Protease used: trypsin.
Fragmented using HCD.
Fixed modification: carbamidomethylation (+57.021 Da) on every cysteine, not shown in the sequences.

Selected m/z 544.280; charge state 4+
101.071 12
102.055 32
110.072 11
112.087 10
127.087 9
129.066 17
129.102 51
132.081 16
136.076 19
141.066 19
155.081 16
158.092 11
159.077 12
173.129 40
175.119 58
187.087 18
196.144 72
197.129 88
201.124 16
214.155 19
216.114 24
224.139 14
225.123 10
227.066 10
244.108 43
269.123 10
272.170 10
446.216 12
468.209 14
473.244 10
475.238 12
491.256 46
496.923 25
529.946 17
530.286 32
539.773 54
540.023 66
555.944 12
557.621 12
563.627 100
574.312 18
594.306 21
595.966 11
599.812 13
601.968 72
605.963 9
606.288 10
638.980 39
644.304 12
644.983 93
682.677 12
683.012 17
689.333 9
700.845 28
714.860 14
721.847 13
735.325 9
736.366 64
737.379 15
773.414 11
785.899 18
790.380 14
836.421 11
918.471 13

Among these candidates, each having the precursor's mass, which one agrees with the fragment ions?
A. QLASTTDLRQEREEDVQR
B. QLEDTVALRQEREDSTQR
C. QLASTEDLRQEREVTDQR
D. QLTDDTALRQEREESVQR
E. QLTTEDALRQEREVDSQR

(B)

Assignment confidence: 0.90
Annotated peaks:
- y1, 175.119
- y4, 491.256
- y5, 606.288
- y6, 735.325
- y7++, 446.216
- y11+++, 473.244
- y12+++, 496.923
- y13+++, 529.946
- y14+++, 563.627
- y15+++, 601.968
- y16+++, 644.983
- y17+++, 682.677
- y1-NH3, 158.092
- y10-NH3++, 644.304
- y11-NH3++, 700.845
- y12-NH3++, 736.366
- y13-NH3++, 785.899
- y14-NH3++, 836.421
- b2-H2O, 224.139
- b2-NH3, 225.123
- b4-H2O, 468.209
- a1, 101.071
- a2, 214.155
- precursor-H2O++++, 539.773
- precursor-NH3++++, 540.023
- int. TV-CO, 173.129
- int. TV, 201.124
- immonium E, 102.055
- immonium R-NH3, 112.087
- y17+++ iso1, 683.012